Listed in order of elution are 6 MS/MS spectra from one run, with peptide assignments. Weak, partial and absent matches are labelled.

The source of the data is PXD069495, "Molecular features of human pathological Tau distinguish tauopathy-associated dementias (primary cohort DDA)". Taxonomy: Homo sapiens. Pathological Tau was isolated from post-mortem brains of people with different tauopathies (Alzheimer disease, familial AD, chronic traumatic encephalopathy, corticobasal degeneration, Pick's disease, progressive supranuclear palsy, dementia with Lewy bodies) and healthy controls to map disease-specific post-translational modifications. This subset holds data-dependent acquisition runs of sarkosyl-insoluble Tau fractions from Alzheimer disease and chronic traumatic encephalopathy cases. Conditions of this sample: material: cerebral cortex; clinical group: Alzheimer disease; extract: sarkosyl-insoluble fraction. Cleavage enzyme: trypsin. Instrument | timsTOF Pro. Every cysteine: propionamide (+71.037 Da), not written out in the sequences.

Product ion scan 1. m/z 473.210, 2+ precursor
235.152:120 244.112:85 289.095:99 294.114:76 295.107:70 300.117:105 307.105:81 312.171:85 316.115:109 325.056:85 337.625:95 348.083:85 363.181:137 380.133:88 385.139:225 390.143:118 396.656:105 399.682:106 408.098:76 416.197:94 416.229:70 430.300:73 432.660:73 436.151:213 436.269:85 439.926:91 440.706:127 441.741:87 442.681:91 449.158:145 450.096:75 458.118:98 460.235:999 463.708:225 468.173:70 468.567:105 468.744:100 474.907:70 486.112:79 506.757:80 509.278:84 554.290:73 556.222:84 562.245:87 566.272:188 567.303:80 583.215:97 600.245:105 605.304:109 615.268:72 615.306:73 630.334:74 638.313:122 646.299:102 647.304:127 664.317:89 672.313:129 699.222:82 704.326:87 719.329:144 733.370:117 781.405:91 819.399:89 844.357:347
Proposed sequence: TDT[-18.0106]GEPMGR - 45%; TD[-18.0106]TGEPMGR - 30%; T[-18.0106]DTGEPMGR - 10%
Matched peaks (best match): 300.12 [b3]; 363.18 [y3]; 460.24 [y4]; 468.17 [b5-H2O]; 646.30 [y6]; 844.36 [y8]

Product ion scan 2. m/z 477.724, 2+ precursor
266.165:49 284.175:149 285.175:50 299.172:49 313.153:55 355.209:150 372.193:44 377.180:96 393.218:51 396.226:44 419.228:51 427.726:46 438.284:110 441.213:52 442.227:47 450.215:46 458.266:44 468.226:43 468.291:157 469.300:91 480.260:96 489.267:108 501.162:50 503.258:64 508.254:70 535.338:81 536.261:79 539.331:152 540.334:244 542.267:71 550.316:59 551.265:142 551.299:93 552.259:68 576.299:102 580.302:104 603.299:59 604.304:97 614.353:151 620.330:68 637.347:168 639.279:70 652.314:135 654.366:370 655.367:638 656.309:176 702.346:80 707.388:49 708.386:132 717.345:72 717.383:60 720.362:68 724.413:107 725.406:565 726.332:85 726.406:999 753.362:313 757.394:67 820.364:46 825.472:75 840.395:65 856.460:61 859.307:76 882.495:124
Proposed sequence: NSPNTYMK - 90%
Mods: none
Matched peaks: 377.18 [y6²⁺]; 441.21 [y3]; 542.27 [y4]; 639.28 [y5-NH3]; 656.31 [y5]; 753.36 [y6]; 840.40 [y7]

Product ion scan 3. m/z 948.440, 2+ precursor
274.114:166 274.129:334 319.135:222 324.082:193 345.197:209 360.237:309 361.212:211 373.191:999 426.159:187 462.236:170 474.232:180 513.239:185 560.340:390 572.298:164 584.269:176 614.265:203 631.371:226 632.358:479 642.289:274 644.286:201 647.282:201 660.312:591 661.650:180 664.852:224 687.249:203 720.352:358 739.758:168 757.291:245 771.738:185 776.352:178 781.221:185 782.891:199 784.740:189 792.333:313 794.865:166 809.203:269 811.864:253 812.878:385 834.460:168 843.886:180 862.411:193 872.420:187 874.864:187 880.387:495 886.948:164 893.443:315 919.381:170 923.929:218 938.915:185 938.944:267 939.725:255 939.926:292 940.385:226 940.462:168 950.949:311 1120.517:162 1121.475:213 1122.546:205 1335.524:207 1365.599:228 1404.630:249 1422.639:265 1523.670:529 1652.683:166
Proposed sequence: CVVTGEDGSESEATVN[+0.9840]VK - 75%
Matched peaks: 345.20 [a3]; 361.21 [y3]; 373.19 [b3]; 474.23 [b4]; 513.24 [b5-H2O]; 632.36 [y6]; 642.29 [b6-H2O]; 660.31 [b6]; 811.86 [y16²⁺]; 919.38 [b9]; 939.93 [prec-NH3²⁺]; 1335.52 [b13]; 1365.60 [y13]; 1404.63 [y14-H2O]; 1422.64 [y14]; 1523.67 [y15]

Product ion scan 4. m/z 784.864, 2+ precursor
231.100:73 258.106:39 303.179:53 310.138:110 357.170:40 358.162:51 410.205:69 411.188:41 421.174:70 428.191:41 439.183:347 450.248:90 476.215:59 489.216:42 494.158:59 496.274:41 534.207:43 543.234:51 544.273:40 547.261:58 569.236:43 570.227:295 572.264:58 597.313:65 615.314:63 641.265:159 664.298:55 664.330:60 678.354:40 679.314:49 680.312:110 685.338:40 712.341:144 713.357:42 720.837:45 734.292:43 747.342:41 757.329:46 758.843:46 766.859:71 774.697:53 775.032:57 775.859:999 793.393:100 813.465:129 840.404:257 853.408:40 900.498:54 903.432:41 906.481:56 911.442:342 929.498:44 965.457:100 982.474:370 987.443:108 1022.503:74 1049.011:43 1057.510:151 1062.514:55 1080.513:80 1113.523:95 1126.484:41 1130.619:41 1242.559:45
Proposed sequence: QPTEMAAQDFFQR - 99%
Mods: none
Matched peaks: 231.10 [int. TE]; 303.18 [y2]; 310.14 [b3-NH3]; 439.18 [b4-NH3]; 450.25 [y3]; 569.24 [b5-H2O]; 570.23 [b5-NH3]; 597.31 [y4]; 641.27 [b6-NH3]; 712.34 [y5]; 720.84 [y12²⁺]; 775.86 [prec-H2O²⁺]; 840.40 [y6]; 911.44 [y7]; 965.46 [y8-NH3]; 982.47 [y8]; 1113.52 [y9]; 1242.56 [y10]

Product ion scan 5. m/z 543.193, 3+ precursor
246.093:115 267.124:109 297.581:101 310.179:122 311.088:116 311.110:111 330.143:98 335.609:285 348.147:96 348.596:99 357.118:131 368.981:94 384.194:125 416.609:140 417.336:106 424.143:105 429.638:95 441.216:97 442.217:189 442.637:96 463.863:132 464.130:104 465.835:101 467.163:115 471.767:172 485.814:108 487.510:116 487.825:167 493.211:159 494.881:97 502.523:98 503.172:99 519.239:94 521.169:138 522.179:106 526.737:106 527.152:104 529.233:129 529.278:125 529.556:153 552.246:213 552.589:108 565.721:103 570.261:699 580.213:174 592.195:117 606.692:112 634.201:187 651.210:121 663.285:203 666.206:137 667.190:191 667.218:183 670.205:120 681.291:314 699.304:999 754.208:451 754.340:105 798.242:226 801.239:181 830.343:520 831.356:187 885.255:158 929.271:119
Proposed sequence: NSVTPDMMEEMYK plus an iron(III) ion in place of three protons (+52.911 Da), site not determined - 90%
Matched peaks: 310.18 [y2]; 441.22 [y3]; 552.25 [y4-H2O]; 570.26 [y4]; 667.19 [b6]; 681.29 [y5-H2O]; 699.30 [y5]; 830.34 [y6]; 929.27 [b8]

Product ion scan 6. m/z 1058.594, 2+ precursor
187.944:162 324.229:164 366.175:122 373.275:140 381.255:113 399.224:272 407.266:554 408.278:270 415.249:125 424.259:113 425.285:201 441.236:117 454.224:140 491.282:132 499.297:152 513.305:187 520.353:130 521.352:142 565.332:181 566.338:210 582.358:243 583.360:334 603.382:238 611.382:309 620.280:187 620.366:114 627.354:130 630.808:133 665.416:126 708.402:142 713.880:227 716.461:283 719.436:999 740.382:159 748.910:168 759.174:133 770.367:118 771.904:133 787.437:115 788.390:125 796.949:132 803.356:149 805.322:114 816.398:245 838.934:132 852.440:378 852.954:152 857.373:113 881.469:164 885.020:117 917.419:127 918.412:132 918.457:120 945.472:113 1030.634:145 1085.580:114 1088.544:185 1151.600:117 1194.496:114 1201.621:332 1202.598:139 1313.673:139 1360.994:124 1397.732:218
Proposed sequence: GAILNISSGSGMLPVPLLTIY - 60%
Matched peaks: 491.28 [y4-H2O]; 565.33 [b6-NH3]; 582.36 [b6]; 719.44 [y6]; 1088.54 [b12]; 1201.62 [b13]; 1397.73 [b15]